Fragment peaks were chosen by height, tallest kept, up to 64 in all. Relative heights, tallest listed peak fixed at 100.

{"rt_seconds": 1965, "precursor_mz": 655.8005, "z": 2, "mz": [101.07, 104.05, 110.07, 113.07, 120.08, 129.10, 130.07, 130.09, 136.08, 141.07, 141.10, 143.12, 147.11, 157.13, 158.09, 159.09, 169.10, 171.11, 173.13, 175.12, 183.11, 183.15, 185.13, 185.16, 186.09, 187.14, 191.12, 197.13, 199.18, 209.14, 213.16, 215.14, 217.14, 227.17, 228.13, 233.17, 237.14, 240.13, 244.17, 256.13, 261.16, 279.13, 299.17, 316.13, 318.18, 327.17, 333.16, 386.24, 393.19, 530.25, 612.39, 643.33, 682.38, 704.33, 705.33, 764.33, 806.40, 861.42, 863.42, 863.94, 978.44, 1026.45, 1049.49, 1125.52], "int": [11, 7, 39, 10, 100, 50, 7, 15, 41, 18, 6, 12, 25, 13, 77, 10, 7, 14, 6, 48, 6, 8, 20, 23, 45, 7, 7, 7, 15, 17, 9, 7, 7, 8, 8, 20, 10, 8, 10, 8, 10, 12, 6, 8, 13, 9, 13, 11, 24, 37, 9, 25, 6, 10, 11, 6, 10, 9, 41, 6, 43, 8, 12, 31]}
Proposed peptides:
- NAFDGYIHSMR	secure, 99%
Modified residues: none
Formula: C57H83N17O17S
Monoisotopic mass: 1309.5874 Da
Order not fixed by the main ion series: N1-A2, S9-M10
What each peak is:
* 104.05 = Imm-M
* 110.07 = Imm-H
* 120.08 = Imm-F
* 136.08 = Imm-Y
* 158.09 = a2+
* 175.12 = y1+
* 186.09 = b2+
* 316.13 = b3-NH3+
* 333.16 = b3+
* 393.19 = y3+
* 530.25 = y4+
* 643.33 = y5+
* 806.40 = y6+
* 863.42 = y7+
* 978.44 = y8+
* 1125.52 = y9+

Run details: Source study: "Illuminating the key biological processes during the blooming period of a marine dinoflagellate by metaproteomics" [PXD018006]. Material from Prorocentrum donghaiense was analysed. Experimental condition: material: cells (field phytoplankton); setting: coastal sea, dinoflagellate bloom area; extract: tryptic peptides, high-pH reversed-phase fraction. Proteins were cut into peptides with trypsin. How were the spectra acquired? On Q Exactive HF, using HCD.